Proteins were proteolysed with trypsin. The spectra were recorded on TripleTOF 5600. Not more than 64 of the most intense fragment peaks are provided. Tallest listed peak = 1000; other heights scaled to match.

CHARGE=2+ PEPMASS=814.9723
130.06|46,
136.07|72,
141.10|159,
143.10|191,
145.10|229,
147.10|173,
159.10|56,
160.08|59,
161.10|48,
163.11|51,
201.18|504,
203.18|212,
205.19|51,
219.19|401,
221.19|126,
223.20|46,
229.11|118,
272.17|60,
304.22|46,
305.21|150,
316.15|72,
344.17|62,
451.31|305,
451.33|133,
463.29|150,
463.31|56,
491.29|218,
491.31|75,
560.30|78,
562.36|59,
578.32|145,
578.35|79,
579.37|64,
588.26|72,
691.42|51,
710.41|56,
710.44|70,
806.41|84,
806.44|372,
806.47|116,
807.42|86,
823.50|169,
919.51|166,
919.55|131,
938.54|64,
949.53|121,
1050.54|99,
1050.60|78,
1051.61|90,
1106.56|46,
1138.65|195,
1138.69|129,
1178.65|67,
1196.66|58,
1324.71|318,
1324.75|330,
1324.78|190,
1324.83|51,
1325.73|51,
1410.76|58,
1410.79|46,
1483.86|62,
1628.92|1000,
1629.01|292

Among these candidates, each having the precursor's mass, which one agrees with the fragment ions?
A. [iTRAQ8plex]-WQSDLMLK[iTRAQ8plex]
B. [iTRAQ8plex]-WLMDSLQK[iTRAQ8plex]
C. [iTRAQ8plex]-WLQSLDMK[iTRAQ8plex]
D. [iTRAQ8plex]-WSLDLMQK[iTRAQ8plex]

D ([iTRAQ8plex]-WSLDLMQK[iTRAQ8plex]). b and y ions matched in the spectrum: 2 for A, 4 for B, 2 for C and 12 for D.

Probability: 0.99
Peaks accounted for:
prec	1628.92
b4	806.44
b1	491.29
y7	1138.65
y4	823.50
b5	919.51
cleaved tag	305.21
a1	463.29
b2	578.32
y4-NH3	806.47
b6	1050.54
y6	1051.61
b2-H2O	560.30
SLD internal	316.15
y2	579.37
y5	938.54
y2-NH3	562.36
y3	710.41
b3	691.42